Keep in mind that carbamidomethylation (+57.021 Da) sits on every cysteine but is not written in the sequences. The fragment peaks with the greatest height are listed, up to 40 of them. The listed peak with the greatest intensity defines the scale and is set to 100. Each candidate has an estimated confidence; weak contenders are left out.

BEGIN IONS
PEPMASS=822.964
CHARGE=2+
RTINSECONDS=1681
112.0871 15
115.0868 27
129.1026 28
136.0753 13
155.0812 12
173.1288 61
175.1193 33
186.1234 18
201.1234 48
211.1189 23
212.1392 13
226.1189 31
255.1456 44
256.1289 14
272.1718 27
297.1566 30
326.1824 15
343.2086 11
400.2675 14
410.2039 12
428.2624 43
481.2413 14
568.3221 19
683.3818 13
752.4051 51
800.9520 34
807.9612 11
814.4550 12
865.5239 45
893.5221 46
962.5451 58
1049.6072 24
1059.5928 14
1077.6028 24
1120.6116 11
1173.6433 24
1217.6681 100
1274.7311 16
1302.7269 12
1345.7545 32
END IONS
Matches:
1. SLARPGTPLPSPQAPR, very high
Mods: none; Monoisotopic mass: 1643.9107 Da; Bond coverage: 9 of 15; Measured neutral mass: 1643.913 Da
Fragment annotation: 1217.67 is y12; 173.13 is a2; 962.55 is y9; 752.41 is y7; 201.12 is b2; 893.52 is b9; 865.52 is a9; 255.15 is y2-NH3; 428.26 is b4; 175.12 is y1; 226.12 is int(PQ); 297.16 is int(PQA); 272.17 is y2; 1049.61 is a11; 1077.60 is b11; 568.32 is y5; 1274.73 is a13; 326.18 is y3-NH3; 112.09 is imm R-NH3; 400.27 is a4; 481.24 is int(PSPQA); 256.13 is int(PGT); 1059.59 is b11-H2O; 683.38 is b7; 410.20 is int(PSPQ); 814.46 is p-NH3^2; 155.08 is int(PG); 1302.73 is b13; 343.21 is y3; 1120.61 is y11

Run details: Sample details: run type: standard. Fragment ions were generated by HCD. The peptides are synthetic standards.